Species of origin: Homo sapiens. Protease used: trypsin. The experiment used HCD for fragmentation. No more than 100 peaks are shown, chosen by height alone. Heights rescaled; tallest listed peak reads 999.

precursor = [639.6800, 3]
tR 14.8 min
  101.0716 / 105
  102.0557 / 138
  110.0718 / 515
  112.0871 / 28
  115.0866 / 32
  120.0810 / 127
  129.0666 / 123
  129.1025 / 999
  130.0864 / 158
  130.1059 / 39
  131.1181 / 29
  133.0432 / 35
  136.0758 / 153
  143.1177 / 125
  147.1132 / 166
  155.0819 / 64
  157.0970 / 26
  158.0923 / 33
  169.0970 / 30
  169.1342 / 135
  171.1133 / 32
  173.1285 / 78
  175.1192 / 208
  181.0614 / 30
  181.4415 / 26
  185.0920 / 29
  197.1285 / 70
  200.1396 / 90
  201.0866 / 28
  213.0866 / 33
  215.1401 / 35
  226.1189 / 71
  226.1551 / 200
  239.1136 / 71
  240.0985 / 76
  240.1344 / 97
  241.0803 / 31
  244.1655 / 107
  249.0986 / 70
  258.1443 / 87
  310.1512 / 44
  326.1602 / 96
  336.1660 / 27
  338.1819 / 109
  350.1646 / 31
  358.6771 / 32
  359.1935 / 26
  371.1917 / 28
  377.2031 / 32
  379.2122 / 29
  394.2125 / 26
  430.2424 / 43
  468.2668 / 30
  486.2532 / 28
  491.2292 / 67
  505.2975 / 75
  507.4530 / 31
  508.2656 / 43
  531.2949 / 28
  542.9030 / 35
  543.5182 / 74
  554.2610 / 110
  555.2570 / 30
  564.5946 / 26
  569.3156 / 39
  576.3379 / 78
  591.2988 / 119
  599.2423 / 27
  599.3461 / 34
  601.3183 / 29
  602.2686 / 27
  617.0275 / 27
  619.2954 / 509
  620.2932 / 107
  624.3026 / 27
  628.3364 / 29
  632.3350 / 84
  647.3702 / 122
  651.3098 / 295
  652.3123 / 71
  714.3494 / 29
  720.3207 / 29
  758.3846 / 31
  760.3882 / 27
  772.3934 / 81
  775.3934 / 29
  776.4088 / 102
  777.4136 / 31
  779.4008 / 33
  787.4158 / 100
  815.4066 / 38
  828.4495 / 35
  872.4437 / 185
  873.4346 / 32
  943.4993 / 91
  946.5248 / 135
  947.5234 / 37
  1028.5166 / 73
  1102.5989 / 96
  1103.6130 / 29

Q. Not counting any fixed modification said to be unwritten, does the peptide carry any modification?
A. No modifications to list.

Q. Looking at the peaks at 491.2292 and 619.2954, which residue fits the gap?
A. It works out to 128.0662, which fits glutamine (Q) (residue mass 128.0586).

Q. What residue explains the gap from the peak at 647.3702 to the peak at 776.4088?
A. A difference of 129.0386 is observed; it matches glutamate (E), residue mass 129.0426.

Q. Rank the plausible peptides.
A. YRGNQPVGVGLEAAKTEK
Assignment confidence: high
Next best: n/a

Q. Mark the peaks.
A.
101.0716 → Q immonium
102.0557 → E immonium
112.0871 → R-NH3 immonium
129.1025 → y1-H2O
130.0864 → y1-NH3
130.1059 → y1-H2O isotope
136.0758 → Y immonium
147.1132 → y1
258.1443 → y2-H2O
310.1512 → b5++
350.1646 → b6-NH3++
358.6771 → b6++
359.1935 → y3-H2O
371.1917 → internal-GLEA
377.2031 → y3
486.2532 → b9++
491.2292 → b4
505.2975 → y4
576.3379 → y5
591.2988 → a5
602.2686 → b5-NH3
619.2954 → b5
620.2932 → b5 isotope
647.3702 → y6
776.4088 → y7
777.4136 → y7 isotope
787.4158 → a7
815.4066 → b7
872.4437 → b8
946.5248 → y9
947.5234 → y9 isotope
1028.5166 → b10
1102.5989 → y11

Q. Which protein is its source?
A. Thrombospondin-2 (THBS2, P35442), residues 626 to 643.

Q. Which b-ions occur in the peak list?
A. b4, b5, b6, b7, b8, b9 and b10.

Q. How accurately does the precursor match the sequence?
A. By calculation the m/z is 639.6778, which means an error of +3.4 ppm.